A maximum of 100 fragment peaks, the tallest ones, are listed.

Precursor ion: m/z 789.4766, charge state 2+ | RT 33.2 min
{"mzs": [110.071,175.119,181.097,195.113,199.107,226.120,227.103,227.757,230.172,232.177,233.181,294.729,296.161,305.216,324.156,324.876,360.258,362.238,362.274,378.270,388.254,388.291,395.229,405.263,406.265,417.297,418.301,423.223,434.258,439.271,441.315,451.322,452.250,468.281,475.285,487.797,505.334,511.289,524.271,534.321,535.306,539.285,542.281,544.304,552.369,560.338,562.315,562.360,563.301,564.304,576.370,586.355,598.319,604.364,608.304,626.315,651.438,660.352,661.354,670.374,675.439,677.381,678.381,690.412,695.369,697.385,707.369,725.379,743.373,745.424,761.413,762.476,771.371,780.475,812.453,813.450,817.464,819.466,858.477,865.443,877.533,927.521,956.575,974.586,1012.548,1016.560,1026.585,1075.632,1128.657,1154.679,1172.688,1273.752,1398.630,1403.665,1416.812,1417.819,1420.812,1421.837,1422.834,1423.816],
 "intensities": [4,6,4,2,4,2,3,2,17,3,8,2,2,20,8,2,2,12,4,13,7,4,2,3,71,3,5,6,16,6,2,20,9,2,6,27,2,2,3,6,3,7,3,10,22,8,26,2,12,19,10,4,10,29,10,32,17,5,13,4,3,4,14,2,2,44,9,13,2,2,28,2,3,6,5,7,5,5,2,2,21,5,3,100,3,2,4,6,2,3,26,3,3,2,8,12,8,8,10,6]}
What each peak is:
y1 +K(tmtpro)	451.322
y2 +T	552.369
y3 +V	651.438
y4 +E	780.475
y5 +P	877.533
y5(2+)	439.271
y6 +P	974.586
y6(2+)	487.797
y7 +T	1075.632
y8 +P	1172.688
b1 +(tmtpro)-T	406.265
b3 +PT	604.364
b6 +PPE	927.521
b7 +V	1026.585
y4-H2O	762.476
y6-H2O	956.575
y8-H2O	1154.679
b3-H2O	586.355
a1	378.270
a3	576.370
PT-H2O internal	181.097
PP internal	195.113
PT internal	199.107
PE internal	227.103
PTP internal	296.161
PPE internal	324.156
PPEV internal	423.223
PPEVT internal	524.271
cleaved tag	305.216
What it could be: {"(tmtpro)-TPTPPEVTK(tmtpro)": "near certain, 99%"}
Molecular formula: C59[13C]14H122N12[15N]4O21
Mass error: +4.1 ppm
Intensity explained: 47%
Backbone bonds with an ion: 8 of 8
Protein match: Spindle and kinetochore-associated protein 3 (SKA3, Q8IX90)
Protein's organism: Homo sapiens
Order not shown by the fragments: none

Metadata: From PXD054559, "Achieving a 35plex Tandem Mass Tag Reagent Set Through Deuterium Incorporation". The sample was prepared from Homo sapiens. Sample details: material: cells. Digestion enzyme: trypsin. Ions fragmented via HCD.